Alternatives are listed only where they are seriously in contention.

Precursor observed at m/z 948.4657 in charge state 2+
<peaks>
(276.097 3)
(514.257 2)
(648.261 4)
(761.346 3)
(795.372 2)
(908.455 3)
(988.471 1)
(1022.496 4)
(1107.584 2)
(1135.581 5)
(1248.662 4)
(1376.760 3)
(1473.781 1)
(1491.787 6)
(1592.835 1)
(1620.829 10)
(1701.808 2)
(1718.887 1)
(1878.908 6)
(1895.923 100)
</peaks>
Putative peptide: IREDGSHINIIKDEPC(+57.02)
Confidence: 99%
Mods: carbamidomethylation on C16; Cleavages seen: 9 of 15; Taxon: Mus musculus
Fragment annotation: 276.097 (y2) | 514.257 (b4) | 648.261 (y5) | 761.346 (y6) | 795.372 (b7) | 908.455 (b8) | 988.471 (y8) | 1022.496 (b9) | 1107.584 (a10) | 1135.581 (b10) | 1248.662 (b11) | 1376.760 (b12) | 1473.781 (b13-H2O) | 1491.787 (b13) | 1592.835 (a14) | 1620.829 (b14) | 1895.923 (precursor)

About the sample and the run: The analysed material came from Mus musculus. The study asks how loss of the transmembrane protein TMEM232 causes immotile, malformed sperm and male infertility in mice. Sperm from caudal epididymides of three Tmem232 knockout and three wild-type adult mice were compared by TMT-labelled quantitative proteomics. The sample: material: sperm from caudal epididymis; time: 8 weeks old; multiplexed genotypes: Tmem232 knockout and wild type. The digest was prepared with trypsin. Instrument = timsTOF Pro. Fragment m/z values are singly charged equivalents where a charge could be assigned, and as recorded otherwise.